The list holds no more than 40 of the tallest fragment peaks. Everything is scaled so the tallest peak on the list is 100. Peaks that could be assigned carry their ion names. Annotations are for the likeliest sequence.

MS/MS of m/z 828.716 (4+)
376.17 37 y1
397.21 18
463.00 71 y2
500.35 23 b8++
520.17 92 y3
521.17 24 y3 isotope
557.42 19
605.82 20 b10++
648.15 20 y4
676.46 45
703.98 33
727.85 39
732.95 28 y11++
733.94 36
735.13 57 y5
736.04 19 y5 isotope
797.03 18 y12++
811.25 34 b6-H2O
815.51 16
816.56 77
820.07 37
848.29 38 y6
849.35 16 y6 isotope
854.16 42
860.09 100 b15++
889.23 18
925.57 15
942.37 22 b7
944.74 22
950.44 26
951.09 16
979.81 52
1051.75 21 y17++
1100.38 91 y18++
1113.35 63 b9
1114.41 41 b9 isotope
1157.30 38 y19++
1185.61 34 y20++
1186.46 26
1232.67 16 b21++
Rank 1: (tmt)-VQLATSIGNPPVSLLQQC(cam)TNILSQGSK(tmt) (strong, 90%)
Formula: C138[13C]8H249N37[15N]2O45S
Monoisotopic mass: 3310.8325 Da
Matched intensity: 63%
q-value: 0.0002
Source protein: General vesicular transport factor p115 (Uso1, Q9Z1Z0)
Location: 461-487
Species: Mus musculus
Order taken from the database: V1-I7, P11-L15, Q17-I21

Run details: Species of origin: Mus musculus. The digesting enzyme was trypsin. The spectra were recorded with CID fragmentation. Fragments were measured at unit resolution, so match them within 0.5 m/z.